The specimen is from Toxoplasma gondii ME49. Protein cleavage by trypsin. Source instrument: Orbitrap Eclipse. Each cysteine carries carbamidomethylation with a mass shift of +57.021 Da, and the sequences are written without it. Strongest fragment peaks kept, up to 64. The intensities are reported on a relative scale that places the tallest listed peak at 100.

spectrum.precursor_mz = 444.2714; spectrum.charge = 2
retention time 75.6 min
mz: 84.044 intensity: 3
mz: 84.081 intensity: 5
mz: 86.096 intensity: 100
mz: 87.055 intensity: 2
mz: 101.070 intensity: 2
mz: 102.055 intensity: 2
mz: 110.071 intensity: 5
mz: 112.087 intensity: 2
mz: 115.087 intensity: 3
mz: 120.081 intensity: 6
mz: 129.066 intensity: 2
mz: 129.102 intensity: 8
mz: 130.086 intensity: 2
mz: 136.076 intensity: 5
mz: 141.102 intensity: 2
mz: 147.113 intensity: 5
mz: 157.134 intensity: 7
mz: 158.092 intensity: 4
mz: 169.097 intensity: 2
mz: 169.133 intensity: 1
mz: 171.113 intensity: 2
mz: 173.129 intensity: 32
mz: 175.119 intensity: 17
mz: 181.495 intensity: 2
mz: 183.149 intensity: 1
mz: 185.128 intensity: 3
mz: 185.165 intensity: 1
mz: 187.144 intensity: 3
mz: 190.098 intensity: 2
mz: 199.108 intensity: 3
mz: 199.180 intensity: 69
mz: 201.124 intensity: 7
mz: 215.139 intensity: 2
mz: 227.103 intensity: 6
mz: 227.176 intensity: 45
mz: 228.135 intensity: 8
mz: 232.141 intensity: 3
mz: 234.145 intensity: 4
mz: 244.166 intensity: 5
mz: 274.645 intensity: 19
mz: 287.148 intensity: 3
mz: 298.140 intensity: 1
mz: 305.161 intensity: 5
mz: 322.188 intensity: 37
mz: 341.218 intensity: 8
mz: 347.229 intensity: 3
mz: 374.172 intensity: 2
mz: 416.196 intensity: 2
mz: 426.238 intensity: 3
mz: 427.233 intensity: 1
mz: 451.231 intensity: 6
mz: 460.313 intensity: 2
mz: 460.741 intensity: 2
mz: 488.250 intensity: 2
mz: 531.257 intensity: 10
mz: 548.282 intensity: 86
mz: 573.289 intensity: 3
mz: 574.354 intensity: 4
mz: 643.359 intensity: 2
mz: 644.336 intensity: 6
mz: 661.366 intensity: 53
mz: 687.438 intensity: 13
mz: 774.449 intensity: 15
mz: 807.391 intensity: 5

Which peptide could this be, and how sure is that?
{"LLLPEFR": "almost certain"}

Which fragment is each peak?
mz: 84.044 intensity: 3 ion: imm. E-H2O
mz: 84.081 intensity: 5 ion: unassigned
mz: 86.096 intensity: 100 ion: imm. L/I
mz: 87.055 intensity: 2 ion: unassigned
mz: 101.070 intensity: 2 ion: unassigned
mz: 102.055 intensity: 2 ion: imm. E
mz: 110.071 intensity: 5 ion: unassigned
mz: 112.087 intensity: 2 ion: imm. R-NH3
mz: 115.087 intensity: 3 ion: unassigned
mz: 120.081 intensity: 6 ion: imm. F
mz: 129.066 intensity: 2 ion: unassigned
mz: 129.102 intensity: 8 ion: unassigned
mz: 130.086 intensity: 2 ion: unassigned
mz: 136.076 intensity: 5 ion: unassigned
mz: 141.102 intensity: 2 ion: unassigned
mz: 147.113 intensity: 5 ion: unassigned
mz: 157.134 intensity: 7 ion: unassigned
mz: 158.092 intensity: 4 ion: y1-NH3
mz: 169.097 intensity: 2 ion: unassigned
mz: 169.133 intensity: 1 ion: unassigned
mz: 171.113 intensity: 2 ion: unassigned
mz: 173.129 intensity: 32 ion: unassigned
mz: 175.119 intensity: 17 ion: y1
mz: 181.495 intensity: 2 ion: unassigned
mz: 183.149 intensity: 1 ion: unassigned
mz: 185.128 intensity: 3 ion: unassigned
mz: 185.165 intensity: 1 ion: unassigned
mz: 187.144 intensity: 3 ion: unassigned
mz: 190.098 intensity: 2 ion: unassigned
mz: 199.108 intensity: 3 ion: int. PE-CO
mz: 199.180 intensity: 69 ion: a2
mz: 201.124 intensity: 7 ion: unassigned
mz: 215.139 intensity: 2 ion: unassigned
mz: 227.103 intensity: 6 ion: int. PE
mz: 227.176 intensity: 45 ion: b2
mz: 228.135 intensity: 8 ion: unassigned
mz: 232.141 intensity: 3 ion: unassigned
mz: 234.145 intensity: 4 ion: unassigned
mz: 244.166 intensity: 5 ion: unassigned
mz: 274.645 intensity: 19 ion: y4^2
mz: 287.148 intensity: 3 ion: unassigned
mz: 298.140 intensity: 1 ion: unassigned
mz: 305.161 intensity: 5 ion: y2-NH3
mz: 322.188 intensity: 37 ion: y2
mz: 341.218 intensity: 8 ion: unassigned
mz: 347.229 intensity: 3 ion: unassigned
mz: 374.172 intensity: 2 ion: int. PEF
mz: 416.196 intensity: 2 ion: unassigned
mz: 426.238 intensity: 3 ion: unassigned
mz: 427.233 intensity: 1 ion: unassigned
mz: 451.231 intensity: 6 ion: y3
mz: 460.313 intensity: 2 ion: unassigned
mz: 460.741 intensity: 2 ion: unassigned
mz: 488.250 intensity: 2 ion: unassigned
mz: 531.257 intensity: 10 ion: y4-NH3
mz: 548.282 intensity: 86 ion: y4
mz: 573.289 intensity: 3 ion: unassigned
mz: 574.354 intensity: 4 ion: unassigned
mz: 643.359 intensity: 2 ion: y5-H2O
mz: 644.336 intensity: 6 ion: y5-NH3
mz: 661.366 intensity: 53 ion: y5
mz: 687.438 intensity: 13 ion: unassigned
mz: 774.449 intensity: 15 ion: y6
mz: 807.391 intensity: 5 ion: unassigned

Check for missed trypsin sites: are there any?
None were missed.

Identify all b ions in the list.
b2.